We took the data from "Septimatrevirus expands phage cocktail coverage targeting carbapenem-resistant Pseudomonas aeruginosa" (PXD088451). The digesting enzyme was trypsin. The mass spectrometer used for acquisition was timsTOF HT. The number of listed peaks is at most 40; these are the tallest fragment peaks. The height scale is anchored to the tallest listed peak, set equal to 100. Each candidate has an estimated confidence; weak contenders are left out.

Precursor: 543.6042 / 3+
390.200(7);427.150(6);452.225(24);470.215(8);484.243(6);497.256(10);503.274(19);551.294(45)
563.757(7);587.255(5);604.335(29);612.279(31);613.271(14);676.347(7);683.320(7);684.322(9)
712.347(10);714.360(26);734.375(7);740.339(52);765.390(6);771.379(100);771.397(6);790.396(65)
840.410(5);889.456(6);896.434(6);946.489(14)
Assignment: HLVM(ox)DAGVGETLEGGK, probability 0.99
Monoisotopic mass: 1627.7876 Da
Intensity explained: 50%
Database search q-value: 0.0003
Observed mass: 1627.791 Da
Order not fixed by the main ion series: H1-M4, E13-K16
Matched peaks:
| m/z | ion |
|---|---|
| 790.396 | y8 |
| 740.339 | b7 |
| 612.279 | b5 |
| 604.335 | y6 |
| 503.274 | y5 |
| 946.489 | y10 |
| 712.347 | a7 |
| 497.256 | b4 |
| 676.347 | b7-CH4SO |
| 563.757 | b11(2+) |
| 683.320 | b6 |
| 390.200 | y4 |
| 896.434 | b9 |
| 889.456 | y9 |